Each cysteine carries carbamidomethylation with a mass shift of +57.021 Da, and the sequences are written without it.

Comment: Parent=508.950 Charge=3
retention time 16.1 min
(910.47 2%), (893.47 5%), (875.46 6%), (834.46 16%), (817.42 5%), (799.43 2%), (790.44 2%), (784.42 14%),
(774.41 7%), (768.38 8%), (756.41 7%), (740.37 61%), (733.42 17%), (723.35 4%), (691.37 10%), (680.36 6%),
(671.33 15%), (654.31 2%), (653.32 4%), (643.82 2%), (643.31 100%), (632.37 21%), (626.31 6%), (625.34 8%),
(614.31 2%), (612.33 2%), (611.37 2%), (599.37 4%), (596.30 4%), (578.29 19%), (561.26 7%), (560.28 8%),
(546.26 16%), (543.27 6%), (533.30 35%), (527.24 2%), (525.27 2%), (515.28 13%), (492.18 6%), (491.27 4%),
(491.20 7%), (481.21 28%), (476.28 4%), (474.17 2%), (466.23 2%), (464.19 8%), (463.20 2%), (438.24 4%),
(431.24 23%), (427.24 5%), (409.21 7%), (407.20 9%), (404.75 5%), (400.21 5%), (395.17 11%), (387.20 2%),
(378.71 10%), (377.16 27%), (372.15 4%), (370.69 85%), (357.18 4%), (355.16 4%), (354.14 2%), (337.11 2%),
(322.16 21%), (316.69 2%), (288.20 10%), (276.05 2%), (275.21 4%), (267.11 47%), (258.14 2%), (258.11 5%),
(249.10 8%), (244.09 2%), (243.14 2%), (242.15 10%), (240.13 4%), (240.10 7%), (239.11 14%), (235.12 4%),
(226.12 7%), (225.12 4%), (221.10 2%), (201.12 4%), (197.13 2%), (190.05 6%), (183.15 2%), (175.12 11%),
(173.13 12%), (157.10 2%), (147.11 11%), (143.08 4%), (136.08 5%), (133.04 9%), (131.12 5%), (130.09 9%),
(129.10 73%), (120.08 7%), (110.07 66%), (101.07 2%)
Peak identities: {"y1": 147.11, "y2": 275.21, "y4": 476.28, "y5": 533.30, "y6": 632.37, "y6++": 316.69, "y7": 733.42, "y8": 834.46, "y12++": 625.34, "b4": 491.27, "b5": 578.29, "b6": 691.37, "b8": 893.47, "y1-H2O": 129.10, "y1-NH3": 130.09, "b5-H2O": 560.28, "b5-NH3": 561.26, "b7-H2O": 774.41, "b8-H2O": 875.46, "b8-H2O++": 438.24, "imm F": 120.08}
Plausible peptides:
1. KFTNSLTTVGSNKK | firm
Bond coverage: 10 of 13; Source protein: Protein NOXP20 (FAM114A1, Q8IWE2); Position in protein: 503-516; Organism: Homo sapiens; Observed mass: 1523.828 Da

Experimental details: Derived from Homo sapiens. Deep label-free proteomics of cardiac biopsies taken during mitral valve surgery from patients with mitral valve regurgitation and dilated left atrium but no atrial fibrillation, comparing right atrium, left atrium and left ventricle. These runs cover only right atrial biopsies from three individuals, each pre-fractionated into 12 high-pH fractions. The sample: material: right atrium biopsy; clinical group: mitral valve regurgitation; fraction: 1. The proteins had been digested by trypsin. Instrument and fragmentation method: Q Exactive, HCD.